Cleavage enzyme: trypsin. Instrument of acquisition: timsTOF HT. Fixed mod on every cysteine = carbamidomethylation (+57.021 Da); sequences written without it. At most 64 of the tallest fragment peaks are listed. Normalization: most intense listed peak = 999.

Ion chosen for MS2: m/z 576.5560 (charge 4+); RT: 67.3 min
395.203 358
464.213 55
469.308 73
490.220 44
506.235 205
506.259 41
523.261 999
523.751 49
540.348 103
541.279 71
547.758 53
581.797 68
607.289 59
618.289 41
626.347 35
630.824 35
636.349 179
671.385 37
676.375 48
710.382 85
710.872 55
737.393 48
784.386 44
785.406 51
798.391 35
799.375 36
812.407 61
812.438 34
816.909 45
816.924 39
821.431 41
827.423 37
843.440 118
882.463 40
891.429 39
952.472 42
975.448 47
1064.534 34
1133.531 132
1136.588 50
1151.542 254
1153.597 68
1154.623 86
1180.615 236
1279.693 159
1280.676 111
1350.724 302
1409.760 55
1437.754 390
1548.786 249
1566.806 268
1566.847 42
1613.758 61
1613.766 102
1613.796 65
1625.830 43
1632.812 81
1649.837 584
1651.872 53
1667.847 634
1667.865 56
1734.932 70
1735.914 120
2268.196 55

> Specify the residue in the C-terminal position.
Arginine, R.

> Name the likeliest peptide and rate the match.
{"KIQVAMGDVTHVASETIQGYR": "99%"}

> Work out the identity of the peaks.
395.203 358 y3
464.213 55 ?
469.308 73 b4
490.220 44 ?
506.235 205 y4-NH3
506.259 41 ?
523.261 999 y4
523.751 49 ?
540.348 103 b5
541.279 71 ?
547.758 53 ?
581.797 68 b11-H2O^2
607.289 59 ?
618.289 41 ?
626.347 35 ?
630.824 35 y11^2
636.349 179 y5
671.385 37 b6
676.375 48 ?
710.382 85 b14-H2O^2
710.872 55 b14-NH3^2
737.393 48 y6
784.386 44 ?
785.406 51 ?
798.391 35 ?
799.375 36 ?
812.407 61 ?
812.438 34 ?
816.909 45 y15^2
816.924 39 ?
821.431 41 ?
827.423 37 ?
843.440 118 b8
882.463 40 b17-NH3^2
891.429 39 ?
952.472 42 ?
975.448 47 ?
1064.534 34 ?
1133.531 132 ?
1136.588 50 ?
1151.542 254 ?
1153.597 68 ?
1154.623 86 ?
1180.615 236 b11
1279.693 159 b12
1280.676 111 ?
1350.724 302 b13
1409.760 55 a14
1437.754 390 b14
1548.786 249 b15-H2O
1566.806 268 b15
1566.847 42 ?
1613.758 61 ?
1613.766 102 ?
1613.796 65 ?
1625.830 43 ?
1632.812 81 y15
1649.837 584 b16-H2O
1651.872 53 ?
1667.847 634 b16
1667.865 56 ?
1734.932 70 ?
1735.914 120 ?
2268.196 55 ?

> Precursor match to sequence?
Compared with the calculated m/z (576.5508), the error amounts to +9.1 ppm.

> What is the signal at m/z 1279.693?
Ion: b12. m/z: 1279.693. Corresponds to the first 12 residues (KIQVAMGDVTHV), charge 1+.

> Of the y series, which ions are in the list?
y3, y4, y5, y6, y11 and y15.

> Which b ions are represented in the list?
b4, b5, b6, b8, b11, b12, b13, b14, b15 and b16.